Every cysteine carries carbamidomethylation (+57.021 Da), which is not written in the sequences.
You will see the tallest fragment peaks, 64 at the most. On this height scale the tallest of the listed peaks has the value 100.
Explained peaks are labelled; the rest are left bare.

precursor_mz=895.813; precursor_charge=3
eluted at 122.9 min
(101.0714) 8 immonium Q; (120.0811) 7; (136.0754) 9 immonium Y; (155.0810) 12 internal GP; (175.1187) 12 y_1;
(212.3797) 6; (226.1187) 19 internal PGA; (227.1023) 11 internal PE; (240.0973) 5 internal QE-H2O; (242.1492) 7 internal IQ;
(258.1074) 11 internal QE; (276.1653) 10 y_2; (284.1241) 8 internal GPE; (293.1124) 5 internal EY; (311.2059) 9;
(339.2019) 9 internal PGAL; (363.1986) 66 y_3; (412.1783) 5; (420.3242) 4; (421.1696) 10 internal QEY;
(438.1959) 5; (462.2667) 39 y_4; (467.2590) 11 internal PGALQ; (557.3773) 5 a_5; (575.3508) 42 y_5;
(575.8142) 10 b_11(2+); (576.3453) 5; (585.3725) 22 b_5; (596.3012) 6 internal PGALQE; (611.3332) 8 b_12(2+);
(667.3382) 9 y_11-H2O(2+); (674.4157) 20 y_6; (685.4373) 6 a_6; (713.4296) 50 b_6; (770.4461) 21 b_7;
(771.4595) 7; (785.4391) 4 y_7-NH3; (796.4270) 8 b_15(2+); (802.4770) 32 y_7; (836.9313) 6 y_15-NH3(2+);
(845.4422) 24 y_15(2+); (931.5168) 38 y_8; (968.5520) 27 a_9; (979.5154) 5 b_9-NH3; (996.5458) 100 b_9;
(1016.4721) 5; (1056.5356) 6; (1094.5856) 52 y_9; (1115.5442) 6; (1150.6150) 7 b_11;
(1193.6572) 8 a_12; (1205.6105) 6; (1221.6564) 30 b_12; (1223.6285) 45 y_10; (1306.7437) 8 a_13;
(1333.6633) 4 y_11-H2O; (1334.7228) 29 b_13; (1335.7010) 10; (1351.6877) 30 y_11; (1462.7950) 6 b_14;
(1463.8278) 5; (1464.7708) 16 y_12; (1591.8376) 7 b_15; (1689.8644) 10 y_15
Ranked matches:
* RITTIQGPEPGALQEYEQVLVSTR (confidence 99%)
Mods: none
Matched intensity: 92%
Bonds covered: 17 of 23
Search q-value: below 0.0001
Measured neutral mass: 2684.417 Da

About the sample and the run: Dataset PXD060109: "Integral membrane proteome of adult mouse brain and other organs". The origin of the sample is Mus musculus. Sample details: genotype: wild type; material: spleen; extract: integral membrane fraction (carbonate-extracted); time: adult. The digesting enzyme was trypsin.